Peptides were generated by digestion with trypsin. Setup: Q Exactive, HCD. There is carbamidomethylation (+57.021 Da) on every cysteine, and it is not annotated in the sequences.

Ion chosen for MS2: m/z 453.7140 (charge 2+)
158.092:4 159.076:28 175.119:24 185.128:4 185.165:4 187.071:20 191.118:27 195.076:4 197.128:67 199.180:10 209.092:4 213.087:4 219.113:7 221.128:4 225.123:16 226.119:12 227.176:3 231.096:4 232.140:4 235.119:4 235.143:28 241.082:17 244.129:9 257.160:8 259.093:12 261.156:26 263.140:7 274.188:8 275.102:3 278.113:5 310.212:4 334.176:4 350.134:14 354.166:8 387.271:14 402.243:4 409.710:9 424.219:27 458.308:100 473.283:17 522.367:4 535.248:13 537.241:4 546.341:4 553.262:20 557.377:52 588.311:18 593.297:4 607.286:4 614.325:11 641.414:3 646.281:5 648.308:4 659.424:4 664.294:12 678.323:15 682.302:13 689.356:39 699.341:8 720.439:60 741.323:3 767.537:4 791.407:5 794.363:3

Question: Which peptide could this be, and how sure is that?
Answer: [-17.0265]-QLEEYNK
Probability correct: 99%

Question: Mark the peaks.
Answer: y2 261.156; y3 424.219; y4 553.262; y5 682.302; b2 225.123; b3 354.166; y2-NH3 244.129; y4-H2O 535.248; y5-H2O 664.294; a2 197.128
Likely also present: GEYVAIVR (2+, m/z 453.76): y1 175.119; b2 187.071; y2 274.188; b3 350.134; y3 387.271; y4 458.308; y5 557.377; y6 720.439